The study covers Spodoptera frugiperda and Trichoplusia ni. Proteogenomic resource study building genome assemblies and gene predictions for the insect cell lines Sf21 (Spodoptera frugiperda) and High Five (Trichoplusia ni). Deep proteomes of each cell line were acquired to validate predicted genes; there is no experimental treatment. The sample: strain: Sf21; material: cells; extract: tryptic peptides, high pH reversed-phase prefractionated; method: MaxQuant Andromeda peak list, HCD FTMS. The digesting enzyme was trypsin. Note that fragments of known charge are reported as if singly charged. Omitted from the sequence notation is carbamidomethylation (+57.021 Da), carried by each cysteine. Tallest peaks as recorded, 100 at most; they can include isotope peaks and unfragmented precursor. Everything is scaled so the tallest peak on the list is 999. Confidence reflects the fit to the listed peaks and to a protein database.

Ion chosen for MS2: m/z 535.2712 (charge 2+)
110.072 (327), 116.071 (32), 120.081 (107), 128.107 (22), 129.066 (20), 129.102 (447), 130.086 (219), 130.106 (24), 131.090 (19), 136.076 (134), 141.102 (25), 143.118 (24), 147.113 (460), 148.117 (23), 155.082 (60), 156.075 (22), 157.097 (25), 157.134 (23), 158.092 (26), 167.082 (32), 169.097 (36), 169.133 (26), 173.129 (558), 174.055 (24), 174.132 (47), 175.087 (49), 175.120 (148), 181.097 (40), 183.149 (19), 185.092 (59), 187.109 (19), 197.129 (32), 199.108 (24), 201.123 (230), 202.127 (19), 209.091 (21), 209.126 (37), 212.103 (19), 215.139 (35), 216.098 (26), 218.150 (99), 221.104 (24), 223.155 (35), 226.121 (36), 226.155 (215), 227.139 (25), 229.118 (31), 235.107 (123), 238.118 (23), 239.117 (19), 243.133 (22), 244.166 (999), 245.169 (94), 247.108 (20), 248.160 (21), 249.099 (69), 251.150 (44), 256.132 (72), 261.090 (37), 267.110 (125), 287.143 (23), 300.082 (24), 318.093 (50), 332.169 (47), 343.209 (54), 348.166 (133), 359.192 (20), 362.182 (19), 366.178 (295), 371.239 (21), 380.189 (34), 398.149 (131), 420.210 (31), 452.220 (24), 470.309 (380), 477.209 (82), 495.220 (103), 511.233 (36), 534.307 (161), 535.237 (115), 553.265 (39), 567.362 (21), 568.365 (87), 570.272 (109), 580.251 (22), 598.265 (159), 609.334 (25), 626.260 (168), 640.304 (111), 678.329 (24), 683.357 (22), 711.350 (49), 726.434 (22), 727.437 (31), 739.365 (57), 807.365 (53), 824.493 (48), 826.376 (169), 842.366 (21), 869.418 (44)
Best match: SLMEHVEPK
Confidence: 0.99
Modifications: none
Bonds covered: 5 of 8
Precursor neutral mass: 1068.528 Da
Stretches of unproven order: S1-L2, M3-E4, V6-E7
Fragment annotation: 110.072 [imm(H)] | 129.102 [y1-H2O] | 130.086 [y1-NH3] | 130.106 [y1-H2O M+1] | 131.090 [y1-NH3 M+1] | 147.113 [y1] | 148.117 [y1 M+1] | 173.129 [a2] | 174.132 [a2 M+1] | 201.123 [b2] | 202.127 [b2 M+1] | 226.155 [y2-H2O] | 227.139 [y2-NH3] | 244.166 [y2] | 245.169 [y2 M+1] | 348.166 [int(EHV-H2O)] | 366.178 [int(EHV)] | 398.149 [int(MEH)] | 495.220 [int(EHVE)] | 511.233 [int(LMEH)] | 570.272 [a5] | 580.251 [b5-H2O] | 598.265 [b5] | 609.334 [y5] | 826.376 [b7] | 869.418 [y7]